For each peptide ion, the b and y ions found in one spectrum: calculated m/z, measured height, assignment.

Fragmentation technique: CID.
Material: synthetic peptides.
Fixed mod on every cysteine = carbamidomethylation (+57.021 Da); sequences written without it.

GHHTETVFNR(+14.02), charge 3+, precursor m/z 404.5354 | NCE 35
Masse 189.135, Int. 0.04 "y(1)"; Masse 195.088, Int. 0.02 "b(2)"; Masse 217.101, Int. 0.03 "b(4)++"; Masse 225.627, Int. 0.12 "y(3)++"; Masse 275.161, Int. 0.09 "y(4)++";
Masse 281.622, Int. 0.18 "b(5)++"; Masse 303.178, Int. 0.15 "y(2)"; Masse 325.685, Int. 0.09 "y(5)++"; Masse 332.147, Int. 0.24 "b(3)"; Masse 381.680, Int. 0.84 "b(7)++";
Masse 390.206, Int. 0.06 "y(6)++"; Masse 433.194, Int. 0.04 "b(4)"; Masse 440.730, Int. 0.03 "y(7)++"; Masse 450.246, Int. 1.00 "y(3)"; Masse 455.214, Int. 0.10 "b(8)++";
Masse 509.259, Int. 0.02 "y(8)++"; Masse 512.236, Int. 0.02 "b(9)++"; Masse 549.314, Int. 0.16 "y(4)"; Masse 562.237, Int. 0.08 "b(5)"; Masse 650.362, Int. 0.17 "y(5)";
Masse 663.284, Int. 0.08 "b(6)"; Masse 762.353, Int. 0.03 "b(7)"

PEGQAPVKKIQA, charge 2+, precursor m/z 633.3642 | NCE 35
Masse 218.114, Int. 0.03 "y(2)"; Masse 227.103, Int. 0.05 "b(2)"; Masse 284.124, Int. 0.07 "b(3)"; Masse 331.198, Int. 0.03 "y(3)"; Masse 392.258, Int. 0.02 "y(7)++";
Masse 412.183, Int. 0.08 "b(4)"; Masse 427.777, Int. 0.03 "y(8)++"; Masse 459.293, Int. 0.09 "y(4)"; Masse 468.269, Int. 0.02 "b(9)++"; Masse 483.220, Int. 0.14 "b(5)";
Masse 520.317, Int. 0.53 "y(10)++"; Masse 524.811, Int. 0.12 "b(10)++"; Masse 580.273, Int. 0.37 "b(6)"; Masse 584.838, Int. 0.11 "y(11)++"; Masse 587.388, Int. 0.08 "y(5)";
Masse 588.840, Int. 1.00 "b(11)++"; Masse 679.341, Int. 0.05 "b(7)"; Masse 686.456, Int. 0.02 "y(6)"; Masse 783.509, Int. 0.52 "y(7)"; Masse 807.436, Int. 0.08 "b(8)";
Masse 854.546, Int. 0.16 "y(8)"; Masse 935.531, Int. 0.13 "b(9)"; Masse 1039.626, Int. 0.12 "y(10)"; Masse 1048.615, Int. 0.23 "b(10)"

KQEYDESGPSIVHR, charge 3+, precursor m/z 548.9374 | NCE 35
Masse 156.593, Int. 0.01 "y(2)++"; Masse 175.119, Int. 0.15 "y(1)"; Masse 206.127, Int. 0.02 "y(3)++"; Masse 257.161, Int. 0.04 "b(2)"; Masse 262.669, Int. 0.03 "y(4)++";
Masse 275.137, Int. 0.01 "b(4)++"; Masse 306.185, Int. 0.02 "y(5)++"; Masse 312.178, Int. 0.37 "y(2)"; Masse 332.650, Int. 0.03 "b(5)++"; Masse 354.711, Int. 0.80 "y(6)++";
Masse 383.222, Int. 0.41 "y(7)++"; Masse 386.203, Int. 0.09 "b(3)"; Masse 397.172, Int. 0.04 "b(6)++"; Masse 411.246, Int. 0.96 "y(3)"; Masse 426.738, Int. 0.66 "y(8)++";
Masse 440.688, Int. 0.06 "b(7)++"; Masse 469.199, Int. 0.07 "b(8)++"; Masse 491.259, Int. 0.24 "y(9)++"; Masse 517.725, Int. 0.15 "b(9)++"; Masse 524.330, Int. 0.50 "y(4)";
Masse 561.241, Int. 0.05 "b(10)++"; Masse 611.362, Int. 0.46 "y(5)"; Masse 617.783, Int. 0.05 "b(11)++"; Masse 630.304, Int. 0.21 "y(11)++"; Masse 664.294, Int. 0.36 "b(5)";
Masse 667.317, Int. 0.03 "b(12)++"; Masse 694.826, Int. 0.37 "y(12)++"; Masse 708.415, Int. 0.67 "y(6)"; Masse 735.847, Int. 0.35 "b(13)++"; Masse 758.855, Int. 1.00 "y(13)++";
Masse 765.437, Int. 0.31 "y(7)"; Masse 793.336, Int. 0.29 "b(6)"; Masse 852.469, Int. 0.20 "y(8)"; Masse 880.368, Int. 0.21 "b(7)"; Masse 937.390, Int. 0.37 "b(8)";
Masse 981.511, Int. 0.02 "y(9)"; Masse 1096.538, Int. 0.01 "y(10)"; Masse 1121.475, Int. 0.04 "b(10)"; Masse 1234.559, Int. 0.02 "b(11)"; Masse 1333.627, Int. 0.03 "b(12)"

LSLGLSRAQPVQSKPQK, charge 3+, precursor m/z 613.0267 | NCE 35
Masse 201.123, Int. 0.03 "b(2)"; Masse 358.208, Int. 0.08 "y(6)++"; Masse 364.227, Int. 0.01 "b(7)++"; Masse 371.229, Int. 0.02 "b(4)"; Masse 372.224, Int. 0.03 "y(3)";
Masse 407.743, Int. 0.01 "y(7)++"; Masse 456.269, Int. 0.25 "y(8)++"; Masse 463.775, Int. 0.07 "b(9)++"; Masse 484.313, Int. 0.04 "b(5)"; Masse 500.319, Int. 0.02 "y(4)";
Masse 512.301, Int. 0.09 "b(10)++"; Masse 555.817, Int. 0.04 "y(10)++"; Masse 561.835, Int. 0.12 "b(11)++"; Masse 571.345, Int. 0.02 "b(6)"; Masse 587.351, Int. 0.11 "y(5)";
Masse 633.867, Int. 0.04 "y(11)++"; Masse 669.380, Int. 0.03 "b(13)++"; Masse 677.383, Int. 0.30 "y(12)++"; Masse 715.410, Int. 0.18 "y(6)"; Masse 727.446, Int. 0.03 "b(7)";
Masse 733.926, Int. 0.14 "y(13)++"; Masse 762.436, Int. 0.32 "y(14)++"; Masse 798.483, Int. 0.03 "b(8)"; Masse 814.478, Int. 0.03 "y(7)"; Masse 818.978, Int. 1.00 "y(15)++";
Masse 845.984, Int. 0.02 "b(16)++"; Masse 862.494, Int. 0.24 "y(16)++"; Masse 911.531, Int. 0.15 "y(8)"; Masse 926.542, Int. 0.14 "b(9)"; Masse 1023.595, Int. 0.16 "b(10)"

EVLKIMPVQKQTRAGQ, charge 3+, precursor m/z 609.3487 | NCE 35
Masse 229.118, Int. 0.06 "b(2)"; Masse 275.135, Int. 0.01 "y(3)"; Masse 330.675, Int. 0.04 "y(6)++"; Masse 342.202, Int. 0.05 "b(3)"; Masse 394.722, Int. 0.16 "y(7)++";
Masse 431.236, Int. 0.06 "y(4)"; Masse 455.775, Int. 0.03 "b(8)++"; Masse 458.752, Int. 0.08 "y(8)++"; Masse 470.297, Int. 0.05 "b(4)"; Masse 508.286, Int. 0.04 "y(9)++";
Masse 519.804, Int. 0.03 "b(9)++"; Masse 532.284, Int. 0.30 "y(5)"; Masse 556.812, Int. 0.61 "y(10)++"; Masse 583.381, Int. 0.14 "b(5)"; Masse 622.332, Int. 0.72 "y(11)++";
Masse 647.881, Int. 0.03 "b(11)++"; Masse 660.342, Int. 0.66 "y(6)"; Masse 678.874, Int. 1.00 "y(12)++"; Masse 698.405, Int. 0.08 "b(12)++"; Masse 714.422, Int. 0.22 "b(6)";
Masse 742.922, Int. 0.62 "y(13)++"; Masse 776.456, Int. 0.13 "b(13)++"; Masse 788.437, Int. 0.39 "y(7)"; Masse 799.464, Int. 0.86 "y(14)++"; Masse 811.475, Int. 0.04 "b(7)";
Masse 840.485, Int. 0.37 "b(15)++"; Masse 848.998, Int. 0.04 "y(15)++"; Masse 910.543, Int. 0.11 "b(8)"; Masse 916.496, Int. 0.12 "y(8)"; Masse 1015.564, Int. 0.02 "y(9)";
Masse 1038.602, Int. 0.09 "b(9)"; Masse 1112.617, Int. 0.05 "y(10)"; Masse 1166.697, Int. 0.03 "b(10)"

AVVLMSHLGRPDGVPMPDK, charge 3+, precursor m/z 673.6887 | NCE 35
Masse 262.140, Int. 0.02 "y(2)"; Masse 270.181, Int. 0.14 "b(3)"; Masse 359.193, Int. 0.16 "y(3)"; Masse 369.702, Int. 0.01 "b(7)++"; Masse 372.191, Int. 0.02 "y(7)++";
Masse 383.265, Int. 0.07 "b(4)"; Masse 426.244, Int. 0.02 "b(8)++"; Masse 429.705, Int. 0.02 "y(8)++"; Masse 454.755, Int. 0.02 "b(9)++"; Masse 478.231, Int. 0.02 "y(9)++";
Masse 490.233, Int. 0.02 "y(4)"; Masse 514.306, Int. 0.05 "b(5)"; Masse 532.805, Int. 0.19 "b(10)++"; Masse 556.282, Int. 0.09 "y(10)++"; Masse 581.332, Int. 0.05 "b(11)++";
Masse 584.793, Int. 0.49 "y(11)++"; Masse 587.286, Int. 0.18 "y(5)"; Masse 601.338, Int. 0.04 "b(6)"; Masse 638.845, Int. 0.19 "b(12)++"; Masse 641.335, Int. 0.15 "y(12)++";
Masse 709.864, Int. 0.19 "y(13)++"; Masse 716.890, Int. 0.17 "b(14)++"; Masse 738.397, Int. 0.06 "b(7)"; Masse 743.376, Int. 0.17 "y(7)"; Masse 753.380, Int. 0.41 "y(14)++";
Masse 765.417, Int. 0.07 "b(15)++"; Masse 818.900, Int. 1.00 "y(15)++"; Masse 830.937, Int. 0.32 "b(16)++"; Masse 851.481, Int. 0.20 "b(8)"; Masse 858.403, Int. 0.02 "y(8)";
Masse 875.442, Int. 0.92 "y(16)++"; Masse 879.463, Int. 0.15 "b(17)++"; Masse 908.502, Int. 0.05 "b(9)"; Masse 924.977, Int. 0.79 "y(17)++"; Masse 936.977, Int. 0.30 "b(18)++";
Masse 955.455, Int. 0.17 "y(9)"; Masse 974.511, Int. 0.01 "y(18)++"; Masse 1064.603, Int. 0.03 "b(10)"; Masse 1161.656, Int. 0.01 "b(11)"; Masse 1168.578, Int. 0.02 "y(11)";
Masse 1281.662, Int. 0.01 "y(12)"; Masse 1432.773, Int. 0.01 "b(14)"